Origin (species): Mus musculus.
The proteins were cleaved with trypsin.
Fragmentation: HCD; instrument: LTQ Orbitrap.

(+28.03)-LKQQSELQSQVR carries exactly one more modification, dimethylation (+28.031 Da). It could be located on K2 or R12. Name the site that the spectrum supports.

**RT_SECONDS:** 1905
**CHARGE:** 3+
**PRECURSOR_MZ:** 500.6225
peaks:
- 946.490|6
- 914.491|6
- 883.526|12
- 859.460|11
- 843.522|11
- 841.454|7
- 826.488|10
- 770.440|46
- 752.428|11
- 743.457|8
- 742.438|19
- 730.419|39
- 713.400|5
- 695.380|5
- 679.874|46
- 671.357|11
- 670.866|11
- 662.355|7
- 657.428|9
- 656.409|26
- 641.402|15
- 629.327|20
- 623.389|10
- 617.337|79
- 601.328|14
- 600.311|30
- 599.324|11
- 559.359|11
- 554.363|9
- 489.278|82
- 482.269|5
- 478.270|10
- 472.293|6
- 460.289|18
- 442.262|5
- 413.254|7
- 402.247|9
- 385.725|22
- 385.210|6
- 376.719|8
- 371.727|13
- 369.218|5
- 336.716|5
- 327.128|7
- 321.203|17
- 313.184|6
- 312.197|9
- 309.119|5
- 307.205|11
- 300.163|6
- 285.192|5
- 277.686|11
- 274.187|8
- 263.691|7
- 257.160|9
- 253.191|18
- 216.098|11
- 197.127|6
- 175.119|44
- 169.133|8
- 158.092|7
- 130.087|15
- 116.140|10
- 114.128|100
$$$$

Compatible with y4 at 489.278, y5 at 617.337 and b6 at 770.440: K2. Not compatible: R12. The modification is located at K2, i.e. (+28.03)-LK(+28.03)QQSELQSQVR.

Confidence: 90%
Peak labels: 114.128: a1, 158.092: y1-17, 175.119: y1, 216.098: QS internal, 257.160: y2-17, 274.187: y2, 277.686: b4^2+, 285.192: K(+28.03)Q internal, 300.163: y5-18^2+, 312.197: b5-18^2+, 321.203: b5^2+, 376.719: b6-18^2+, 385.725: b6^2+, 402.247: y3, 413.254: K(+28.03)QQ internal, 442.262: b7^2+, 489.278: y4, 554.363: b4, 599.324: y5-18, 600.311: y5-17, 617.337: y5, 623.389: b5-18, 641.402: b5, 670.866: y11-18^2+, 671.357: y11-17^2+, 679.874: y11^2+, 713.400: y6-17, 730.419: y6, 752.428: b6-18, 770.440: b6, 841.454: y7-18, 859.460: y7, 883.526: b7, 946.490: y8